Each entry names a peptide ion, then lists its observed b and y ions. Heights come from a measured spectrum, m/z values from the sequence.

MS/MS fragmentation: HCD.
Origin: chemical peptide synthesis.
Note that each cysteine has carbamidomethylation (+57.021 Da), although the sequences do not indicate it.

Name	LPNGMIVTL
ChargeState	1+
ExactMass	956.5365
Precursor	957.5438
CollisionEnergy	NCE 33
MZ,height,ion
211.1441,8.9,b2
233.1496,7.3,y2
325.1870,6.4,b3
382.2085,26.5,b4
513.2490,100.0,b5
626.3331,40.2,b6
725.4014,11.3,b7
826.4492,4.0,b8
844.4597,7.0,y8
//

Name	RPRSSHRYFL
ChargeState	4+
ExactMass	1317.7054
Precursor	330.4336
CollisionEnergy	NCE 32
MZ,height,ion
132.1019,19.2,y1
205.6348,6.6,b3 2+
241.1333,4.1,b6 3+
292.6668,5.3,b5 2+
293.1670,100.0,b7 3+
347.5214,11.9,b8 3+
361.1963,21.3,b6 2+
439.2468,18.6,b7 2+
520.7785,4.6,b8 2+
598.3348,4.4,y4
721.3853,2.9,b6
//

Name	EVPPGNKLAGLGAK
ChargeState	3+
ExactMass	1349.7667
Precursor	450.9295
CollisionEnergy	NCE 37
MZ,height,ion
147.1128,100.0,y1
218.1499,20.2,y2
275.1714,68.5,y3
326.1711,64.9,b3
388.2554,18.1,y4
445.2769,45.0,y5
464.7823,14.3,y10 2+
480.2453,16.1,b5
513.3087,66.7,y11 2+
516.3140,96.1,y6
629.3981,62.8,y7
757.4930,21.3,y8
928.5574,14.4,y10
1025.6102,13.4,y11
//

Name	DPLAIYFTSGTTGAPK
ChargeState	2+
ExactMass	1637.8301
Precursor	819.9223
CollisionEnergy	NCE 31
MZ,height,ion
147.1128,4.8,y1
213.0870,20.9,b2
244.1656,30.6,y2
315.2027,3.6,y3
326.1711,65.0,b3
372.2242,5.5,y4
397.2082,100.0,b4
473.2718,8.9,y5
510.2922,29.1,b5
631.3409,14.9,y7
673.3555,11.1,b6
718.3730,16.3,y8
819.4207,22.4,y9
966.4891,31.9,y10
1129.5524,59.5,y11
1242.6365,28.3,y12
1313.6736,18.1,y13
1426.7577,4.7,y14
//